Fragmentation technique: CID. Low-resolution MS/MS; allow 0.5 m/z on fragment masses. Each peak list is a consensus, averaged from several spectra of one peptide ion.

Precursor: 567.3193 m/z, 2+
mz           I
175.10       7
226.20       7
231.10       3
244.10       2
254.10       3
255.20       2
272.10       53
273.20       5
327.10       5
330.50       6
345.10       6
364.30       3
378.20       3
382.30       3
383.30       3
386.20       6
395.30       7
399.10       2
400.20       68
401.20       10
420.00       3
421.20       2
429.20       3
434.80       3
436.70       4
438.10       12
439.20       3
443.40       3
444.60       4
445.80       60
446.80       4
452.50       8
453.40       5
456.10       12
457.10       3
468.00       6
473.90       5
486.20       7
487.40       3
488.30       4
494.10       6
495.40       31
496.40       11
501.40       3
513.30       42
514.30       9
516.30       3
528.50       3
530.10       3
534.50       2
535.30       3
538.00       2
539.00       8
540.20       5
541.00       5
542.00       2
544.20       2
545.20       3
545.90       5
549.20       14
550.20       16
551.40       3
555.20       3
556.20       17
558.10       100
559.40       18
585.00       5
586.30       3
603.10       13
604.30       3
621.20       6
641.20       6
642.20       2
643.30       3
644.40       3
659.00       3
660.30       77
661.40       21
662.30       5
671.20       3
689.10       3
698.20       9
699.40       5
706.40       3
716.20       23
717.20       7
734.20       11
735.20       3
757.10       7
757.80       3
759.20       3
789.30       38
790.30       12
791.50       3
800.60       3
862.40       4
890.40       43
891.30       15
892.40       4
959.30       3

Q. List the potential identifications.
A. GSVTEFLKPR
Confidence: 0.99

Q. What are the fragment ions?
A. y1+ 175.10; b3+ 244.10; y2-H2O+ 254.10; y2+ 272.10; b4-H2O+ 327.10; b4+ 345.10; y3+ 400.20; y3+ 13C 401.20; y7++ 445.80; b5-H2O+ 456.10; b5-H2O+ 13C 457.10; y8++ 495.40; y4+ 513.30; y4+ 13C 514.30; parent-H2O++ 558.10; b6-H2O+ 603.10; b6+ 621.20; y5-NH3+ 643.30; y5+ 660.30; y5+ 13C 661.40; b7-H2O+ 716.20; b7-H2O+ 13C 717.20; b7+ 734.20; b7+ 13C 735.20; y6+ 789.30; y6+ 13C 790.30; b8+ 862.40; y7+ 890.40; y7+ 13C 891.30

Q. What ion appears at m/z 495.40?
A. m/z 495.40, ion y8++, the last 8 residues (VTEFLKPR), charge 2+.